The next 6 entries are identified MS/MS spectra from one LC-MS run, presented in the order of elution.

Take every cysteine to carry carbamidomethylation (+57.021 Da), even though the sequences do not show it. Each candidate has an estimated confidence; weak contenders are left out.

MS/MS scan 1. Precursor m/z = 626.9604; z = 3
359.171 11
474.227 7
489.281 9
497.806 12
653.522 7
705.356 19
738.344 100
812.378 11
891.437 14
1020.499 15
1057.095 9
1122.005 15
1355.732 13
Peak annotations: 489.281 -> y4, 705.356 -> y6, 891.437 -> y7, 738.344 -> y12(2+)
Rank 1: ANAFPEETQWSEGEKR
Probability: 0.90
Precursor mass error: +2.6 ppm
Bonds covered: 4 of 15
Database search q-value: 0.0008

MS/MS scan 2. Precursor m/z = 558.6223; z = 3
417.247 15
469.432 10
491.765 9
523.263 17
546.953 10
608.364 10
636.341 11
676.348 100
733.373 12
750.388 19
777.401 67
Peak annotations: 417.247 -> y3, 676.348 -> y5, 777.401 -> y6, 523.263 -> b5, 636.341 -> b6, 750.388 -> b7, 733.373 -> b7-NH3
Rank 1: KHDAALNFTCVELR
Probability: 0.90
Precursor mass error: +5.7 ppm
Bonds covered: 6 of 13
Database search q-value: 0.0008

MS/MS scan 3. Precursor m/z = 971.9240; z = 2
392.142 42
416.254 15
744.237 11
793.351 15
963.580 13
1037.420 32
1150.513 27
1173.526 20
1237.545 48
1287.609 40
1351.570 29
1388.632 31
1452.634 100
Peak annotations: 416.254 -> y3, 1037.420 -> y8, 1150.513 -> y9, 1237.545 -> y10, 1351.570 -> y11, 1452.634 -> y12, 392.142 -> b3, 793.351 -> b7, 1388.632 -> y12-CH4SO
Rank 1: FDEVTNSLDEDM[+15.9949]DQIR
Probability: 0.90
Precursor mass error: +3.7 ppm
Bonds covered: 7 of 15
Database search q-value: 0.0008

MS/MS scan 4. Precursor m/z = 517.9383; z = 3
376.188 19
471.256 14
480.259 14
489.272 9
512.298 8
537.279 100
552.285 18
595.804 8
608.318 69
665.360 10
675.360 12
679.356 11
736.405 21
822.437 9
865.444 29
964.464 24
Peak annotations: 480.259 -> y4, 537.279 -> y5, 608.318 -> y6, 679.356 -> y7, 964.464 -> y11, 376.188 -> b3, 489.272 -> b4
Rank 1: EFVIVGGGNAAGYAAR
Probability: 0.90
Precursor mass error: +5.7 ppm
Bonds covered: 7 of 15
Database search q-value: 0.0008

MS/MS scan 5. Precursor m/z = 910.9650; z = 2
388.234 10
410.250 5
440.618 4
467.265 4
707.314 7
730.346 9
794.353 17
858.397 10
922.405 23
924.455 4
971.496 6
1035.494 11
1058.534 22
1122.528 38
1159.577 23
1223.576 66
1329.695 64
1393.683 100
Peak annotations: 388.234 -> y3, 707.314 -> y6, 794.353 -> y7, 922.405 -> y8, 1035.494 -> y9, 1122.528 -> y10, 1223.576 -> y11, 1393.683 -> y13, 971.496 -> y9-CH4SO, 1058.534 -> y10-CH4SO, 1159.577 -> y11-CH4SO, 467.265 -> b6-H2O
Rank 1: GLASVGLTSLQSGM[+15.9949]DNVR
Probability: 0.90
Precursor mass error: +3.1 ppm
Bonds covered: 8 of 17
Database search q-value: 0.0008

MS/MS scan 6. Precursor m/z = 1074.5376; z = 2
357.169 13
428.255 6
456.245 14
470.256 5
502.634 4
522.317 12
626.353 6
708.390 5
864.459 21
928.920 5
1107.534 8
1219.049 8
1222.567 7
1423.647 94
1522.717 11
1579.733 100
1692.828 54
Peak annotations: 864.459 -> y8, 1107.534 -> y10, 1222.567 -> y11, 1423.647 -> y13, 1522.717 -> y14, 1579.733 -> y15, 1692.828 -> y16, 456.245 -> b5, 626.353 -> b7
Rank 1: AVADVIGVSNDQDGVADAIYR
Probability: 0.90
Precursor mass error: +5.2 ppm
Bonds covered: 7 of 20
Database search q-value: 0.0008

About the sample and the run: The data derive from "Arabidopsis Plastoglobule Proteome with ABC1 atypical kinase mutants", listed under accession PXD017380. Sample species: Arabidopsis thaliana. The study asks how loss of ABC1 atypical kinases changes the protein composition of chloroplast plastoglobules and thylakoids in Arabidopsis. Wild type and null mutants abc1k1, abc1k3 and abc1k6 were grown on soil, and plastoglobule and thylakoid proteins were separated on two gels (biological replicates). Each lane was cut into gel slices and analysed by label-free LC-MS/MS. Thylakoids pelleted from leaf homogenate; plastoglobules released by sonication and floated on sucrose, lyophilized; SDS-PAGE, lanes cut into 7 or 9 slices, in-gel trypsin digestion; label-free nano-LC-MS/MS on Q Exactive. Sample conditions: strain: Col-0; time: 2.5 weeks growth; medium: soil, 16 hour photoperiod. Protein digestion was performed with trypsin. The peptides were measured on Q Exactive.